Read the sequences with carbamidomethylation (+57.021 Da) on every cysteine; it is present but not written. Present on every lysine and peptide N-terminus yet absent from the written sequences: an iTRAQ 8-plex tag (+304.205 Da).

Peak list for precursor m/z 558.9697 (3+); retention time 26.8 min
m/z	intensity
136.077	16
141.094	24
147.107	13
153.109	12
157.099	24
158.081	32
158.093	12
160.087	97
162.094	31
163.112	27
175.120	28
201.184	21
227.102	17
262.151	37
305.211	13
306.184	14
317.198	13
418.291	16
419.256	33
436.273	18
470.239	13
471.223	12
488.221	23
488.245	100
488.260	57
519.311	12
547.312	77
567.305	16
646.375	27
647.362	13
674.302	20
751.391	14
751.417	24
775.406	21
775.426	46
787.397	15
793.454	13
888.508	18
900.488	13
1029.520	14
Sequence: NQVELIADPESR
Certainty: near certain
Formula: C64[13C]7H119N20[15N]O25; Monoisotopic mass: 1673.8891 Da; Precursor error: -1.1 ppm; Share of listed intensity explained: 48%; Bond coverage: 9 of 11; Neutral mass: 1673.887 Da; Order taken from the database: A7-D8, P9-E10
Identified fragments: 175.12 = y1 +R; 262.15 = y2 +S; 488.25 = y4 +PE; 674.30 = y6 +AD; 787.40 = y7 +I; 900.49 = y8 +L; 1029.52 = y9 +E; 419.26 = b1 +N; 547.31 = b2 +Q; 646.38 = b3 +V; 775.43 = b4 +E; 888.51 = b5 +L; 158.09 = y1-NH3; 470.24 = y4-H2O; 471.22 = y4-NH3; 519.31 = a2; 227.10 = int(PE); 305.21 = whole tag

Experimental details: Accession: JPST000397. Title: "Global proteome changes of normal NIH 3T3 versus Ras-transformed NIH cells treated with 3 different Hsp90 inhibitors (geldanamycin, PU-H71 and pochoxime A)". The sample derives from Mus musculus. Sample conditions: material: cultured fibroblast cells; time: 24 h treatment; medium: DMEM with 10% fetal bovine serum; mixed in run: normal NIH-3T3 and Ras-transformed NIH-3T3 cells treated with vehicle (DMSO), geldanamycin, PU-H71 or pochoxime A. The proteins were cleaved with trypsin. The mass spectrometer used for acquisition was TripleTOF 5600.